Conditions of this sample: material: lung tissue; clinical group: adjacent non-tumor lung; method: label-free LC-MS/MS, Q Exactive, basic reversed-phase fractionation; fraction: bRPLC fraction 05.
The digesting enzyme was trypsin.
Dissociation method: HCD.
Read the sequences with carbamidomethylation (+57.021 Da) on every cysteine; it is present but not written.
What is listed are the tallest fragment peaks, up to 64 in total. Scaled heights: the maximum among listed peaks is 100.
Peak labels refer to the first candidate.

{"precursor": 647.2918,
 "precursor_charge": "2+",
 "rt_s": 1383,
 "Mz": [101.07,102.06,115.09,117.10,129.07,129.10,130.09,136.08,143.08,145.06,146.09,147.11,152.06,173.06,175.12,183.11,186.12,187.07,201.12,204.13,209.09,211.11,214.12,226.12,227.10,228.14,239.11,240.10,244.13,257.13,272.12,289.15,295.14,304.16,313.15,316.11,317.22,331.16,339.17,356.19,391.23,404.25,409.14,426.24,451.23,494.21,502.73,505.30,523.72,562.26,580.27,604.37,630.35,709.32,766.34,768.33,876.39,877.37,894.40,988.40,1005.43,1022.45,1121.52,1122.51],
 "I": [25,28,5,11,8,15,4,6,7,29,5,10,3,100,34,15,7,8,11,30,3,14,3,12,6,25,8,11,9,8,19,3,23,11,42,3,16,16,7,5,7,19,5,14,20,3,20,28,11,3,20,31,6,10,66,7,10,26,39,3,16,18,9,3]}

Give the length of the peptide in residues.
A total of 10 residues.

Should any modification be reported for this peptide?
Yes, specifically carbamylation on the N-terminus.

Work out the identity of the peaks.
175.12: y1 +R
304.16: y2 +E
451.23: y3 +F
580.27: y4 +E
709.32: y5 +E
766.34: y6 +G
894.40: y7 +Q
1022.45: y8 +Q
1121.52: y9 +V
173.06: b1 +[Carbamyl]-E
272.12: b2 +V
562.26: y4-H2O
876.39: y7-H2O
877.37: y7-NH3
1005.43: y8-NH3
502.73: y8-H2O++
145.06: a1
244.13: a2
187.07: GE internal
228.14: VQ internal
257.13: QQ internal
316.11: GEE internal
356.19: VQQ internal
101.07: imm(Q)
102.06: imm(E)

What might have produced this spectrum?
{"[Carbamyl]-EVQQGEEFER": "99%"}